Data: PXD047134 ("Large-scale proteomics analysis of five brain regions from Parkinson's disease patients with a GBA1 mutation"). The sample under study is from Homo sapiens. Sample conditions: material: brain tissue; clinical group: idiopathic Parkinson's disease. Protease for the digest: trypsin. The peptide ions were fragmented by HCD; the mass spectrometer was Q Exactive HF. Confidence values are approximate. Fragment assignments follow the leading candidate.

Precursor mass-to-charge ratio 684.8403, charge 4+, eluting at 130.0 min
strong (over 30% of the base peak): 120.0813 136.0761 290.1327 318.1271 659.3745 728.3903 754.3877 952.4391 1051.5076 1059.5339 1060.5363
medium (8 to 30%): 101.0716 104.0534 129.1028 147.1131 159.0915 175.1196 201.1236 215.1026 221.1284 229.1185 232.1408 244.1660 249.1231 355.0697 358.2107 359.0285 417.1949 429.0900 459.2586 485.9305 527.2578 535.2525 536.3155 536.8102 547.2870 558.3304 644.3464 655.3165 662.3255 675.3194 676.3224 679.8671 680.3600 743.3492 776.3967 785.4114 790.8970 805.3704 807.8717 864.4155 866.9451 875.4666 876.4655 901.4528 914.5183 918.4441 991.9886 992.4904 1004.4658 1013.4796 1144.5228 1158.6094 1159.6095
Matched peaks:
y1 +R 175.1196
y9^2 536.3155
y11^2 +TD 644.3464
y12^2 +A 679.8671
y13^2 +P 728.3903
y13^3 485.9305
y14^2 +N 785.4114
y15^2 +Y 866.9451
y16^2 +C 918.4441
y17^2 +F 991.9886
b5 527.2578
b6 +Q 655.3165
b7 +V 754.3877
b8 +F 901.4528
b9 +C 1004.4658
y14-H2O^2 776.3967
Q immonium 101.0716
F immonium 120.0813
Y immonium 136.0761
W immonium 159.0915
y17^2 M+1 992.4904
Best hit: ARPSDQVFCYNPATDSWSAVRPLR
Assignment confidence: good
Lower-ranked matches: n/a
Modifications: none
Formula: C120H182N36O36S
Monoisotopic mass: 2735.3238 Da
Precursor mass error: +3.0 ppm
Intensity explained: 36%
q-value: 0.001
Protein match: Kelch repeat and BTB domain-containing protein 11 (KBTBD11, O94819)
Position in protein: 376-399
Protein's organism: Homo sapiens
Measured neutral mass: 2735.332 Da
Order not shown by the fragments: A1-D5, T14-D15, S16-L23